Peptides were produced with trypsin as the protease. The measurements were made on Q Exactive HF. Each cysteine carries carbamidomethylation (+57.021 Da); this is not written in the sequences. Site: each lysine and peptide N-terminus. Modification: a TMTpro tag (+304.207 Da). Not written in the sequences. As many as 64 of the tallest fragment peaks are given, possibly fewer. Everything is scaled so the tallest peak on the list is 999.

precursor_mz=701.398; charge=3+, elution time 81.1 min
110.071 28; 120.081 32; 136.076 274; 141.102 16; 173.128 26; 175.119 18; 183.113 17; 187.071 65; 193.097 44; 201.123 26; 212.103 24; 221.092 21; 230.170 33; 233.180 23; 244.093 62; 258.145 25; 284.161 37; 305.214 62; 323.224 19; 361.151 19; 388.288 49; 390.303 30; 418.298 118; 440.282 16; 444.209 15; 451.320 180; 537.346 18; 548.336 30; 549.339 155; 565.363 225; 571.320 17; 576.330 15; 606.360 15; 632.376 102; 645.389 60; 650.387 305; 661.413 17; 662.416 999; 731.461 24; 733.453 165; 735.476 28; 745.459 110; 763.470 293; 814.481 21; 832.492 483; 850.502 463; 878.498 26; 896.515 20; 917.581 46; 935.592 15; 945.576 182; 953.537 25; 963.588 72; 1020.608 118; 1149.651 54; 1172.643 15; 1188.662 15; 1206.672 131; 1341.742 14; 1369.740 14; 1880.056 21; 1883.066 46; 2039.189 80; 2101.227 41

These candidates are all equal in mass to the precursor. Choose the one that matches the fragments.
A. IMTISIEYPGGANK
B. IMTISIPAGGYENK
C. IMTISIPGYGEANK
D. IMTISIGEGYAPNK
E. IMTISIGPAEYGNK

D - IMTISIGEGYAPNK. Matches (b and y ions) = 8 for A, 8 for B, 8 for C, 16 for D and 9 for E.

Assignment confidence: 99%
Peak identities: {"662.416": "y3", "832.492": "b5-H2O", "850.502": "b5", "650.387": "b3", "763.470": "b4", "136.076": "imm(Y)", "565.363": "y2", "945.576": "b6-H2O", "451.320": "y1", "733.453": "y4", "549.339": "b2", "1206.672": "b9", "418.298": "b1", "1020.608": "b7", "745.459": "b4-H2O", "632.376": "b3-H2O", "963.588": "b6", "187.071": "GE internal", "305.214": "tag ion", "244.093": "GEG internal", "645.389": "y3-NH3", "1149.651": "b8", "193.097": "GY-CO internal", "390.303": "a1", "548.336": "y2-NH3", "735.476": "a4", "173.128": "IS-CO internal", "201.123": "IS internal", "258.145": "SIG internal", "953.537": "y6", "212.103": "PN internal", "221.092": "GY internal", "896.515": "y5", "183.113": "IS-H2O internal", "935.592": "a6", "1188.662": "b9-H2O", "1369.740": "b10", "1341.742": "a10"}